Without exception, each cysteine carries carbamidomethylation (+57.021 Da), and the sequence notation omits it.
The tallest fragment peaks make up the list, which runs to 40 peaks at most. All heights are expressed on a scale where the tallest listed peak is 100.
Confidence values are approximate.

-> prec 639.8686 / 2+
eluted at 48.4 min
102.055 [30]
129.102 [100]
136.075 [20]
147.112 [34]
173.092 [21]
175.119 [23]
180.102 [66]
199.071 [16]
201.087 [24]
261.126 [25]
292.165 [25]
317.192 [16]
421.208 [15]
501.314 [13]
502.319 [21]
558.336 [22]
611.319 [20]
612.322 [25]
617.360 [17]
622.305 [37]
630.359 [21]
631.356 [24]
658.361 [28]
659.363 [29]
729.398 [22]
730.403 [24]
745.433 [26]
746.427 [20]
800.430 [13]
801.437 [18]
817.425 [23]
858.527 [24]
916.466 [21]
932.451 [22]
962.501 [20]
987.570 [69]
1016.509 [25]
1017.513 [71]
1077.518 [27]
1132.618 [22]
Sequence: YKELKDELIK (99%)
Modifications: none | Chemical formula: C59H99N13O18 | Backbone bonds with an ion: 5 of 9 | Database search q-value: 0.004 | Observed mass: 1277.723 Da
Assignments: 129.102 (y1-H2O), 987.570 (y8), 147.112 (y1), 102.055 (imm E), 292.165 (b2), 631.356 (parent-NH3(2+)), 858.527 (y7), 1132.618 (b9), 558.336 (y9(2+)), 502.319 (y4), 136.075 (imm Y), 421.208 (b3)
Apparently also in the isolation window: LM[+15.9949]TDAAGAAQGVR, 2+, precursor 638.82. Ions: 175.119 (y1), 261.126 (b2), 658.361 (y7), 729.398 (y8), 800.430 (y9), 1016.509 (y11)

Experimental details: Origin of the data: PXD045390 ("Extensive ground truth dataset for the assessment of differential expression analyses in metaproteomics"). Peptides were generated by digestion with trypsin. These are HCD spectra acquired on Orbitrap Exploris 480.